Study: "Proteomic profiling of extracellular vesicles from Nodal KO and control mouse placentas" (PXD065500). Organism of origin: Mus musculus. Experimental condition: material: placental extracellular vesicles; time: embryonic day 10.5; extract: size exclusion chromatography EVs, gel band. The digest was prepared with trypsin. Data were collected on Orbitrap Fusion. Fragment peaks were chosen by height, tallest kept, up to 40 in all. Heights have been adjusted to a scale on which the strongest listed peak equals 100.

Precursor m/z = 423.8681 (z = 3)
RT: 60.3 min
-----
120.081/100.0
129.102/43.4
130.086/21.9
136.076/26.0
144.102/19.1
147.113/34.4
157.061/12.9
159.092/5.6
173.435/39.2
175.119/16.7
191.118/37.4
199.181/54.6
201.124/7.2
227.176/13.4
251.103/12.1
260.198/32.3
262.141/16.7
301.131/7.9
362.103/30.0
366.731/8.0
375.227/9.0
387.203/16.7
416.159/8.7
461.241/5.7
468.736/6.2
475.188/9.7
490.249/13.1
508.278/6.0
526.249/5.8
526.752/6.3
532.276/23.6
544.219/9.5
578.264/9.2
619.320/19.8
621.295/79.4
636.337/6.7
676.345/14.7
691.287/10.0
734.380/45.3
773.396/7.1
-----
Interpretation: AFDYHQFVDK
Chance of being right: 0.90
Alternatives: none
Modifications: none; Calculated mass: 1268.5826 Da; Backbone bonds with an ion: 7 of 9; Observed mass: 1268.582 Da; Order not shown by the fragments: A1-F2, F7-V8
Assignments:
-----
120.081/100.0 <Imm-F>
129.102/43.4 <y1-H2O+>
130.086/21.9 <y1-NH3+>
136.076/26.0 <Imm-Y>
144.102/19.1 <?>
147.113/34.4 <y1+>
157.061/12.9 <?>
159.092/5.6 <?>
173.435/39.2 <?>
175.119/16.7 <?>
191.118/37.4 <a2+>
199.181/54.6 <?>
201.124/7.2 <?>
227.176/13.4 <?>
251.103/12.1 <?>
260.198/32.3 <?>
262.141/16.7 <y2+>
301.131/7.9 <?>
362.103/30.0 <?>
366.731/8.0 <?>
375.227/9.0 <?>
387.203/16.7 <y6++>
416.159/8.7 <DYH internal>
461.241/5.7 <?>
468.736/6.2 <y7++>
475.188/9.7 <?>
490.249/13.1 <?>
508.278/6.0 <y4+>
526.249/5.8 <y8++>
526.752/6.3 <y8++ M+1>
532.276/23.6 <?>
544.219/9.5 <DYHQ internal>
578.264/9.2 <?>
619.320/19.8 <?>
621.295/79.4 <?>
636.337/6.7 <y5+>
676.345/14.7 <?>
691.287/10.0 <?>
734.380/45.3 <?>
773.396/7.1 <y6+>
-----